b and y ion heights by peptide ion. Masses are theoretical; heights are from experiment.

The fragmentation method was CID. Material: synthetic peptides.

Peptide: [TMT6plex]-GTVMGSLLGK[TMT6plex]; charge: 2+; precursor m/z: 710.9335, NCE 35
287.192 13 b1
376.276 26 y1
388.239 41 b2
433.297 87 y2
487.308 68 b3
517.318 9 y8^2
546.381 68 y3
618.348 62 b4
659.465 32 y4
675.370 27 b5
746.497 28 y5
762.402 48 b6
803.519 100 y6
875.486 63 b7
934.559 94 y7
988.570 68 b8
1033.628 34 y8
1045.591 19 b9
1134.675 15 y9

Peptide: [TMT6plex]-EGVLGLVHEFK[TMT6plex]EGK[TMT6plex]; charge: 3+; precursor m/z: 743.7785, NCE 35
359.213 16 b1
376.276 39 y1
416.234 21 b2
433.297 40 y2
460.302 10 y4^2
515.303 34 b3
517.813 24 b8^2
533.837 70 y5^2
562.340 34 y3
582.335 27 b9^2
598.358 42 y6^2
628.387 72 b4
655.869 13 b10^2
666.887 100 y7^2
685.408 49 b5
716.422 49 y8^2
772.964 15 y9^2
798.492 55 b6
801.474 52 y10^2
834.498 48 b11^2
858.016 55 y11^2
897.561 67 b7
899.019 61 b12^2
907.551 13 y12^2
919.598 28 y4
927.530 21 b13^2
936.061 63 y13^2
1034.620 19 b8
1066.666 25 y5
1163.662 18 b9
1195.709 13 y6
1310.731 6 b10
1332.768 19 y7
1431.836 4 y8
1715.026 1 y11

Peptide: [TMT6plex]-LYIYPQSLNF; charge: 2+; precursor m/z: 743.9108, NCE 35
280.129 13 y2
343.254 6 b1
393.213 2 y3
480.245 4 y4
506.318 3 b2
608.304 1 y5
619.402 40 b3
705.357 52 y6
782.465 100 b4
868.420 26 y7
879.518 1 b5
981.504 2 y8
1007.576 18 b6
1094.608 7 b7
1144.567 5 y9
1207.692 40 b8

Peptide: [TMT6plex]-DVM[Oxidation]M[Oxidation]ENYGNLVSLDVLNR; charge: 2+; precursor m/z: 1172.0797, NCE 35
501.314 100 y4
616.341 25 y5
816.457 75 y7
915.526 25 y8
1028.610 25 y9
1142.653 25 y10
1144.485 25 b7
1199.674 50 y11
1362.738 25 y12
1476.781 50 y13
1527.702 25 b11
1842.845 25 b14

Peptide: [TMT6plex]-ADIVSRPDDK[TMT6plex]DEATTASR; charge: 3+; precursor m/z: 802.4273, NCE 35
301.207 4 b1
416.234 37 b2
436.264 4 b6^2
529.318 4 b3
535.283 4 y5
542.303 89 b8^2
599.817 100 b9^2
604.328 44 y9^2
606.321 15 y6
628.387 7 b4
661.841 33 y10^2
715.419 15 b5
719.355 7 y11^2
735.363 74 y7
778.446 22 b10^2
835.959 93 b11^2
845.932 15 y13^2
850.390 7 y8
871.520 7 b6
889.448 11 y14^2
900.481 19 b12^2
935.999 7 b13^2
938.982 7 y15^2
986.523 26 b14^2
995.524 56 y16^2
1053.037 15 y17^2
1072.565 4 b16^2
1083.600 30 b8
1116.081 30 b17^2
1198.627 15 b9
1207.648 41 y9
1322.675 26 y10

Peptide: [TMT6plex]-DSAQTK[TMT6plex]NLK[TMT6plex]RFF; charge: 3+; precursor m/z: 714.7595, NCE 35
313.155 2 y2
345.197 25 b1
413.760 2 y4^2
432.229 5 b2
469.256 3 y3
470.303 2 y5^2
503.266 5 b3
527.324 3 y6^2
545.319 8 b6^2
602.340 10 b7^2
631.325 16 b4
658.882 8 b8^2
732.373 2 b5
756.477 8 y8^2
820.506 25 y9^2
826.514 13 y4
837.511 8 b9^2
856.025 16 y10^2
899.541 100 y11^2
915.562 7 b10^2
939.598 7 y5
989.096 3 b11^2
1053.641 3 y6
1203.673 3 b7
1830.116 3 b10

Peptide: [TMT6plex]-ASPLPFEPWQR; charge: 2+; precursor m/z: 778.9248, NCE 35
301.207 16 b1
303.178 1 y2
358.180 1 y5^2
388.239 27 b2
485.292 2 b3
489.257 2 y3
586.310 100 y4
598.376 40 b4
695.429 1 b5
715.352 7 y5
842.497 11 b6
862.421 3 y6
959.473 48 y7
971.540 98 b7
1068.593 1 b8
1072.557 4 y8
1169.610 59 y9
1254.672 4 b9
1256.642 29 y10
1382.731 10 b10

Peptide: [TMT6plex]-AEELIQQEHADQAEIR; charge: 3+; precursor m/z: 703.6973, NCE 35
288.203 28 y2
301.207 6 b1
401.706 4 y7^2
417.246 4 y3
430.250 6 b2
488.283 9 y4
534.757 4 y9^2
559.292 17 b3
598.786 15 y10^2
616.341 34 y5
654.343 55 b9^2
662.816 9 y11^2
672.377 81 b4
689.862 28 b10^2
719.358 4 y12^2
731.368 32 y6
747.375 40 b11^2
775.900 6 y13^2
785.461 40 b5
802.405 43 y7
811.405 17 b12^2
840.421 6 y14^2
846.923 19 b13^2
904.942 4 y15^2
911.444 100 b14^2
913.519 21 b6
939.464 38 y8
967.987 23 b15^2
1041.578 9 b7
1068.507 11 y9
1170.620 19 b8
1196.565 4 y10
1307.679 2 b9

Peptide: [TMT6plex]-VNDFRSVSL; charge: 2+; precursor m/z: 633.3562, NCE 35
219.134 1 y2
329.239 4 b1
431.243 7 b5^2
443.282 3 b2
474.759 4 b6^2
524.293 3 b7^2
558.308 100 b3
561.336 1 y5
567.809 5 b8^2
705.377 3 b4
708.404 91 y6
823.431 1 y7
937.474 5 y8

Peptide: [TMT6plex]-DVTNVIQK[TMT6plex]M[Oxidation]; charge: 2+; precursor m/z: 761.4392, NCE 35
345.197 18 b1
444.266 9 b2
651.370 18 y3
659.356 18 b4
678.916 100 b8^2
871.509 27 b6
999.567 9 b7
1078.613 9 y7

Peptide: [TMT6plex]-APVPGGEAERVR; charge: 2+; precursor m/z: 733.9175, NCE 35
274.187 15 y2
301.207 97 b1
398.260 18 b2
430.288 30 y3
485.757 37 y9^2
497.328 89 b3
535.291 1 y10^2
559.331 3 y4
583.817 81 y11^2
594.381 2 b4
597.327 34 b10^2
630.368 37 y5
646.862 36 b11^2
651.403 6 b5
708.424 8 b6
759.411 2 y6
816.432 4 y7
837.467 51 b7
873.454 4 y8
908.504 9 b8
970.506 82 y9
1037.547 52 b9
1069.575 4 y10
1166.628 100 y11
1193.648 8 b10
1292.716 21 b11

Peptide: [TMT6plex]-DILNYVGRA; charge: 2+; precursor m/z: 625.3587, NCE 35
303.178 4 y3
345.197 53 b1
402.246 5 y4
458.281 26 b2
565.309 13 y5
571.365 27 b3
580.835 100 b8^2
679.352 20 y6
685.408 54 b4
792.436 33 y7
848.472 56 b5
905.520 53 y8
947.540 34 b6
1004.561 15 b7

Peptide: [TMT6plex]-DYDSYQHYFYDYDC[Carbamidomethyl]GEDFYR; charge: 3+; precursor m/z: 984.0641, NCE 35
345.197 7 b1
473.690 7 y7^2
485.251 17 y3
508.260 4 b2
531.203 2 y8^2
569.754 83 b7^2
600.278 11 y4
612.735 2 y9^2
623.287 50 b3
651.285 50 b8^2
670.248 2 y10^2
710.319 22 b4
724.820 70 b9^2
729.320 7 y5
751.780 17 y11^2
786.342 17 y6
806.351 13 b10^2
825.314 7 y12^2
863.865 52 b11^2
873.383 28 b5
906.846 9 y13^2
945.396 11 b12^2
946.372 59 y7
975.375 13 y14^2
1001.441 100 b6
1002.910 54 b13^2
1039.405 4 y15^2
1061.399 28 y8
1082.925 7 b14^2
1111.436 7 b15^2
1120.936 7 y16^2
1138.500 20 b7
1164.452 30 y17^2
1175.957 15 b16^2
1221.966 4 y18^2
1224.463 59 y9
1233.471 26 b17^2
1301.564 11 b8
1303.498 4 y19^2
1307.005 4 b18^2
1339.490 39 y10
1388.537 11 b19^2
1448.632 2 b9
1502.553 37 y11
1649.621 37 y12
1812.685 26 y13